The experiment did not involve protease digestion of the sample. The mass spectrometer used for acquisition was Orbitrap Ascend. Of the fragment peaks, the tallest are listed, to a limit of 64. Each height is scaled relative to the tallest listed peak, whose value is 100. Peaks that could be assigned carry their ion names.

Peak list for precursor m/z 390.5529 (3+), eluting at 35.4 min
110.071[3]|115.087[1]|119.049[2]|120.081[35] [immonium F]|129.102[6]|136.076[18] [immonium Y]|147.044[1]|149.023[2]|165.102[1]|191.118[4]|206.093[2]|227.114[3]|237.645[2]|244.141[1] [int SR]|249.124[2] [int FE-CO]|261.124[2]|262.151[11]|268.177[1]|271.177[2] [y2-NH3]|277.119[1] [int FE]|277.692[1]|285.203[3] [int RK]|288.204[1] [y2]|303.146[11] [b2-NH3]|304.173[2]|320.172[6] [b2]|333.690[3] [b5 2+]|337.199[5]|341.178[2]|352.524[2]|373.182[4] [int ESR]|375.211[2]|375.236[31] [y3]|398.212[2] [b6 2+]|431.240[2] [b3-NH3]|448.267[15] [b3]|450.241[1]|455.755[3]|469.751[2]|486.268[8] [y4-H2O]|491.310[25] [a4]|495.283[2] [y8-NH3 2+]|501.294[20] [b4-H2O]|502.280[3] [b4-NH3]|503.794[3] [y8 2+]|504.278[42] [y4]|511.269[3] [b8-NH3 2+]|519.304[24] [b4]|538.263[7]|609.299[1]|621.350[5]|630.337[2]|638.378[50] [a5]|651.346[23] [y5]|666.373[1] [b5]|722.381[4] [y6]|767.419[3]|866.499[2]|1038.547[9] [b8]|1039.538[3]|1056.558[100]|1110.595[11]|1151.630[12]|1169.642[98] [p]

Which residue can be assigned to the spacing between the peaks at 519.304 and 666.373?
Subtraction gives 147.069, which matches the residue mass of phenylalanine (F) (147.068).

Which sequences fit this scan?
YRKAFESRL, 99%

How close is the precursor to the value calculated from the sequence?
theoretical_mz=390.5524; error=+1.3 ppm.

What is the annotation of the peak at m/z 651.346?
m/z 651.346, ion y5, the last 5 residues (FESRL), charge 1+.

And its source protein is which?
Ferroptosis suppressor protein 1 (AIFM2, Q9BRQ8), residues 252 to 260.